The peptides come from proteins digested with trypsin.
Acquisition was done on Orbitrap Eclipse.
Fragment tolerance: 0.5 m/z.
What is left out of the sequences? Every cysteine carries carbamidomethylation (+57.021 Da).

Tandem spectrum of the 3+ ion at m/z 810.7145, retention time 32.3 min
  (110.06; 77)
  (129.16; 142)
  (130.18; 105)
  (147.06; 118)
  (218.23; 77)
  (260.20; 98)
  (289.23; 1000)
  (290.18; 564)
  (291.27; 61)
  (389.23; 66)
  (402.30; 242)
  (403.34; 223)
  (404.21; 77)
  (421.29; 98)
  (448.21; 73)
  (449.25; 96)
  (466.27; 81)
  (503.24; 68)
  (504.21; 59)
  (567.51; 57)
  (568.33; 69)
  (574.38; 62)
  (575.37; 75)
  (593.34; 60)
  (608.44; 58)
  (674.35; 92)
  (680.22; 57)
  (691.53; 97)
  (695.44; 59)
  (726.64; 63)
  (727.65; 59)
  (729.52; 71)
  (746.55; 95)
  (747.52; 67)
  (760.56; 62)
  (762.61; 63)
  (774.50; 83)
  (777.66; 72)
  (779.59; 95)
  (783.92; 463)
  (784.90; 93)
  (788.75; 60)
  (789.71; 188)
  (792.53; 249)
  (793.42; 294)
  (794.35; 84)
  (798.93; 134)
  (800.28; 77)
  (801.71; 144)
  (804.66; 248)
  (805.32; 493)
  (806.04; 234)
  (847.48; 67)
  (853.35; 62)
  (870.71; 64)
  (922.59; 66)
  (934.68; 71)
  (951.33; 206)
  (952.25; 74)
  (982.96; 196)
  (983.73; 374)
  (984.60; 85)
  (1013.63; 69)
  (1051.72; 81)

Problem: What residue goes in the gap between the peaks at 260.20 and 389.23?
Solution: Between the peaks lies a gap of 129.03, matching glutamate (E), for which the residue mass is 129.04.

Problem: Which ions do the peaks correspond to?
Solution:
147.06: y1+ +K
260.20: y2+ +I
389.23: y3+ +E
793.42: y6+ +FQE
922.59: y7+ +E
870.71: y14++
934.68: y16++ +GA
982.96: y17++ +P
1051.72: y18++ +H
466.27: b4+
129.16: y1-H2O+
448.21: b4-H2O+
449.25: b4-NH3+
674.35: b7-NH3+
110.06: imm. H
794.35: y6+ isotope

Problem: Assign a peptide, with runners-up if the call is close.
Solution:
- QAEHPGAPTQSEM[+15.9949]KEFQEEIK (confidence 0.99)